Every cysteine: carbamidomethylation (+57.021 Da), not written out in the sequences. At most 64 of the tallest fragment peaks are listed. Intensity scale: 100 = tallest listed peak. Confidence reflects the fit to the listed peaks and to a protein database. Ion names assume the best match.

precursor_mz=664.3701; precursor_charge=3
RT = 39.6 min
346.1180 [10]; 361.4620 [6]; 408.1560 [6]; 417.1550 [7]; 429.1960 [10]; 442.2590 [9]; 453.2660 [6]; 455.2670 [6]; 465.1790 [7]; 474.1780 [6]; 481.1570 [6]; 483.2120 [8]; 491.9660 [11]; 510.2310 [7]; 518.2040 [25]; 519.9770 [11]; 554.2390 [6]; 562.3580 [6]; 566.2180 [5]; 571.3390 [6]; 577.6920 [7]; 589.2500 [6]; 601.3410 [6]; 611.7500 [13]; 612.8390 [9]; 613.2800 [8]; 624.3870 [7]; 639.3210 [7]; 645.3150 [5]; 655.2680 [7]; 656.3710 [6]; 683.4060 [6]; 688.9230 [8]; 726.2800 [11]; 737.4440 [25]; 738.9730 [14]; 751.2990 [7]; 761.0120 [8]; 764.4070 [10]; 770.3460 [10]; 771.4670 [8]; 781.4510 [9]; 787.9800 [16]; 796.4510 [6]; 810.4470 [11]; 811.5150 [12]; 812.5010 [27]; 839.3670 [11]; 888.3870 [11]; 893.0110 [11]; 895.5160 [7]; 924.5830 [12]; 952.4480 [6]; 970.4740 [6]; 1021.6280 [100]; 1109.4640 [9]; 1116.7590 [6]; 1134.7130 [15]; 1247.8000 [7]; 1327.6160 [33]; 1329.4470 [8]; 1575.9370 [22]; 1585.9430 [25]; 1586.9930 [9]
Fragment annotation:
811.5150 y7
924.5830 y8
1021.6280 y9
1134.7130 y10
1247.8000 y11
688.9230 y12^2
737.4440 y13^2
787.9800 y14^2
417.1550 b4
518.2040 b5
970.4740 b9
726.2800 b7-H2O
839.3670 b8-H2O
952.4480 b9-H2O
453.2660 int(PELL)
Likeliest peptide: ATDETPELLPLTLLLSHK - 90%
Theoretical neutral mass: 1990.0987 Da
Intensity explained: 37%
Backbone bonds with an ion: 8 of 17
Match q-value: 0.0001
Termini: one end was not made by the enzyme

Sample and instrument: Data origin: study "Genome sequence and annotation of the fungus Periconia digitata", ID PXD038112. The sample was obtained from Periconia digitata. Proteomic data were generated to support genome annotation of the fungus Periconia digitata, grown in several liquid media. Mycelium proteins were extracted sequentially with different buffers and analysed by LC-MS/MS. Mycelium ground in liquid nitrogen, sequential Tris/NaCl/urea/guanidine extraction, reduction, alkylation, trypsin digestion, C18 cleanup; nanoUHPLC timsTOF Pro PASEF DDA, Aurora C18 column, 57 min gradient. Experimental condition: strain: Y3 (CNCM I-4278); material: mycelium. The protein sample was treated with trypsin for digestion. The spectra were recorded on timsTOF Pro.